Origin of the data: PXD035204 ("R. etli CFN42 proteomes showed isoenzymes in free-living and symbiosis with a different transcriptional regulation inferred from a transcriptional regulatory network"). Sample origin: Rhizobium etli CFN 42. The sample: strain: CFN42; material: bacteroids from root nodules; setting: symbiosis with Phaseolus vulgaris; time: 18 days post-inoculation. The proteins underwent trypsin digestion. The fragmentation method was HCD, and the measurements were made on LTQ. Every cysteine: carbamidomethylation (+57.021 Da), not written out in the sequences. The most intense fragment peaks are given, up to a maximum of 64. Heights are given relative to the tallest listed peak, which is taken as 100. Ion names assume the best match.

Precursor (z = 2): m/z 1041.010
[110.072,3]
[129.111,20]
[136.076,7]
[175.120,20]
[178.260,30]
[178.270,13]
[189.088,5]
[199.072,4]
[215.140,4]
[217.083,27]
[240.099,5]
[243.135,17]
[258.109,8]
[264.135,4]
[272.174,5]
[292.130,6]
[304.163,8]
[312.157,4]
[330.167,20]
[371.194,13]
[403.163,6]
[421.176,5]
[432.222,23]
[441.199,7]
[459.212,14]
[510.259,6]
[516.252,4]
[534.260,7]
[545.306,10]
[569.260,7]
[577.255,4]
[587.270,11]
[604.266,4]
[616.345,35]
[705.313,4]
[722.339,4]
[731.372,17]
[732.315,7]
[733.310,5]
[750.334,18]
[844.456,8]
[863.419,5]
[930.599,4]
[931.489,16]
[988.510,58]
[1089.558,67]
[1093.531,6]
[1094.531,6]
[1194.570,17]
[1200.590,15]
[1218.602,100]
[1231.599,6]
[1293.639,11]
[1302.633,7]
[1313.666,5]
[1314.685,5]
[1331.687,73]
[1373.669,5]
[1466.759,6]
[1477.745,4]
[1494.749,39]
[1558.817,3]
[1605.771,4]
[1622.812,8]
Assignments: 1218.602 = y11, 1331.687 = y12, 1089.558 = y10, 988.510 = y9, 1494.749 = y13, 616.345 = y5, 217.083 = b2, 432.222 = y3, 330.167 = b3, 175.120 = y1, 750.334 = b6, 731.372 = y6, 243.135 = EL internal, 931.489 = y8, 1200.590 = y11-H2O, 459.212 = b4, 371.194 = LEQ internal, 587.270 = b5, 545.306 = y4, 844.456 = y7, 304.163 = y2, 1622.812 = y14, 258.109 = EQ internal, 136.076 = immonium Y, 441.199 = b4-H2O, 534.260 = LEQY internal, 569.260 = b5-H2O, 403.163 = EQY-H2O internal, 292.130 = QY internal, 240.099 = EQ-H2O internal, 863.419 = b7, 189.088 = a2, 1313.666 = y12-H2O, 733.310 = b6-NH3, 421.176 = EQY internal, 264.135 = QY-CO internal, 312.157 = b3-H2O, 722.339 = a6, 1605.771 = y14-NH3, 215.140 = EL-CO internal, 199.072 = b2-H2O
Peptide: SELEQYIETGSLDAIQER, confident
Modified residues: none | Theoretical neutral mass: 2079.9960 Da | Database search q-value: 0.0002 | Source protein: Probable aldoketo reductase protein (RHE_PB00074, Q2K1Z9) | Residues: 173-190 | Neutral mass: 2080.005 Da